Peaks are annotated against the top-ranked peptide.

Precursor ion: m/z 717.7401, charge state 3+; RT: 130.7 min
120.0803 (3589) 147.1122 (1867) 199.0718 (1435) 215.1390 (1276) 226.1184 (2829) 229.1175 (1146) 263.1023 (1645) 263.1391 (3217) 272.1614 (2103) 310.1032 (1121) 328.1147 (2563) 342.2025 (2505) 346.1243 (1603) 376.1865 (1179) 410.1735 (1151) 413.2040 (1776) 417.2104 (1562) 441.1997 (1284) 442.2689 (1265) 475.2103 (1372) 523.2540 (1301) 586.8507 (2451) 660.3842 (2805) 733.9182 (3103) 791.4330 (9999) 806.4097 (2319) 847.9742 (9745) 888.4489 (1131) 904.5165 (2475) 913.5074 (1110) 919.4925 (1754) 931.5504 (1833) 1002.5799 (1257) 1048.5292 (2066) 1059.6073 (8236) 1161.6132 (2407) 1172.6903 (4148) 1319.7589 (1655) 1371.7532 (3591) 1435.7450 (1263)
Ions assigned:
147.1122	y1
806.4097	y7
919.4925	y8
1048.5292	y9
1161.6132	y10
1371.7532	y12
272.1614	b3
442.2689	b5
120.0803	imm F
Proposed peptide: SAILGLPQPLLELNDSPVFK (prob. 90%)
Monoisotopic mass: 2150.1987 Da
Precursor mass error: -0.1 ppm
Bonds covered: 8 of 19
Taxon: Homo sapiens
Neutral mass: 2150.198 Da
Probable second peptide in the scan: ESEIIDFFLGASLKDEVLK, 3+, precursor 718.38. Ions: b3 346.1243, y8 931.5504, y9 1002.5799, y10 1059.6073, y11 1172.6903, y12 1319.7589

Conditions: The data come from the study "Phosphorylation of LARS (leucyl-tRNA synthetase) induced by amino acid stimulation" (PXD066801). Taxonomy: Homo sapiens. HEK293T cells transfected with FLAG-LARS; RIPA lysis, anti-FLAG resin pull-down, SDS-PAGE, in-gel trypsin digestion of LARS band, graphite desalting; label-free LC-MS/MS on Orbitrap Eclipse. Conditions of this sample: strain: HEK293T; material: cells; genotype: overexpression of FLAG-tagged LARS; extract: anti-FLAG affinity purification, in-gel digest of LARS band. Digestion protease: trypsin. Spectra were acquired on Orbitrap Eclipse.